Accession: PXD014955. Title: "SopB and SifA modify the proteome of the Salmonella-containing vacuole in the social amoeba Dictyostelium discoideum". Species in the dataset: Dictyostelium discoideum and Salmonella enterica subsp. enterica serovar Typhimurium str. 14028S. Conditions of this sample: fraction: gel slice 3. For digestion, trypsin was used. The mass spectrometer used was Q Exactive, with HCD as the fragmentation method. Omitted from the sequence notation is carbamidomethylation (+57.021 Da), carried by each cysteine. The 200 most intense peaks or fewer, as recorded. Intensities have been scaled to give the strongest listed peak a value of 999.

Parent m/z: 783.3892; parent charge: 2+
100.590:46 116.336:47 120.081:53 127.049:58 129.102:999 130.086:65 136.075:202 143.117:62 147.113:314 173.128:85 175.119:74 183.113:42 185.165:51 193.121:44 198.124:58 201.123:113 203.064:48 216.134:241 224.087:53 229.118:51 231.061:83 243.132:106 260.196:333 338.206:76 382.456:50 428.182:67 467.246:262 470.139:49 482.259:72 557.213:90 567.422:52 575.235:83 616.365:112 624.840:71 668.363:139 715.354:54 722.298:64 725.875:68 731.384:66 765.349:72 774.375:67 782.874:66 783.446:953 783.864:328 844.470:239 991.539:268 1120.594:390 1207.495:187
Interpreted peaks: 147.113 is y1 +K, 260.196 is y2 +I, 616.365 is y5 +QEV, 731.384 is y6 +D, 844.470 is y7 +L, 991.539 is y8 +F, 1120.594 is y9 +E, 624.840 is y10(2+) +K, 668.363 is y11(2+) +S, 725.875 is y12(2+) +D, 231.061 is b2 +DD, 575.235 is b5 +SKE, 722.298 is b6 +F, 1207.495 is b10, 129.102 is y1-H2O, 130.086 is y1-NH3, 428.182 is b4-H2O, 557.213 is b5-H2O, 203.064 is a2, 774.375 is precursor-H2O(2+), 198.124 is int SK-H2O, 201.123 is int LD-CO, 216.134 is int SK, 229.118 is int LD, 120.081 is immonium F
Interpretation: DDSKEFLDQEVIK (secure, 99%)
Elemental formula: C68H108N16O26
Monoisotopic mass: 1564.7621 Da
Error: +1.1 ppm
Bond coverage: 11 of 12
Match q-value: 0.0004
Organism: Dictyostelium discoideum
Observed mass: 1564.764 Da
Order taken from the database: Q9-E10